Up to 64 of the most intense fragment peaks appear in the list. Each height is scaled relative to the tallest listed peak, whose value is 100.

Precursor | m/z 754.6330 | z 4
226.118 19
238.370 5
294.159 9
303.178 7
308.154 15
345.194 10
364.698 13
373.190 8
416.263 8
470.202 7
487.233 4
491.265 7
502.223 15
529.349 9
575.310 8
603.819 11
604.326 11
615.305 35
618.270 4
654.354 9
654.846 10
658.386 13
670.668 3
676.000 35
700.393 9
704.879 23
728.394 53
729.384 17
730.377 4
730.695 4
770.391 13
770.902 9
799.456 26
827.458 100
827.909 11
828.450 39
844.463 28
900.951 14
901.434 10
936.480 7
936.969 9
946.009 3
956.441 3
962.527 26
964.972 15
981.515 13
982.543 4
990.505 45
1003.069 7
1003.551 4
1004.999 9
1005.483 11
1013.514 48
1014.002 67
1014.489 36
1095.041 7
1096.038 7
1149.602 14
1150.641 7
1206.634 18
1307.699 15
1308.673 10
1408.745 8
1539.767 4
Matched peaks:
- y2 +QR, 303.178
- y3 +L, 416.263
- y4 +L, 529.349
- y5 +E, 658.386
- y6 +W, 844.463
- y7 +H, 981.515
- y7++, 491.265
- y9 +PA, 1149.602
- y9++, 575.310
- y10 +G, 1206.634
- y10++, 603.819
- y11 +T, 1307.699
- y11++, 654.354
- y12 +T, 1408.745
- y12++, 704.879
- y13 +M, 1539.767
- y13++, 770.391
- y15++ +FN, 900.951
- y16++ +A, 936.480
- y17++ +G, 964.972
- y18++ +P, 1013.514
- y18+++, 676.000
- y19++ +Y, 1095.041
- b4, 502.223
- b5 +L, 615.305
- b5++, 308.154
- b6 +L, 728.394
- b6++, 364.698
- b7 +V, 827.458
- b8 +Y, 990.505
- y18-NH3++, 1004.999
- a6, 700.393
- a8, 962.527
- internal PGA, 226.118
- internal PGAF, 373.190
- internal PGAFN, 487.233
- internal PGAFNM, 618.270
- y10++ iso1, 604.326
Putative peptide: RGC[Carbamidomethyl]QLLVYPGAFNMTTGPAHWELLQR
Match confidence: 99%
Other candidates: nothing close
Mods: carbamidomethylation on C3
Theoretical neutral mass: 3014.5007 Da
Matched intensity: 68%
From protein: Omega-amidase NIT2 (Nit2, Q497B0)
Location: 168-193
Species: Rattus norvegicus
Precursor neutral mass: 3014.503 Da
Order taken from the database: R1-Q4, F12-N13, P18-A19, Q25-R26

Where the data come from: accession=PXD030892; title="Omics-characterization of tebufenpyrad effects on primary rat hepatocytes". Material from Rattus norvegicus was analysed. The sample: treatment: vehicle (DMSO); dose: 0 µM (1% DMSO); time: 24 h. Protease used: trypsin. MS used: Q Exactive.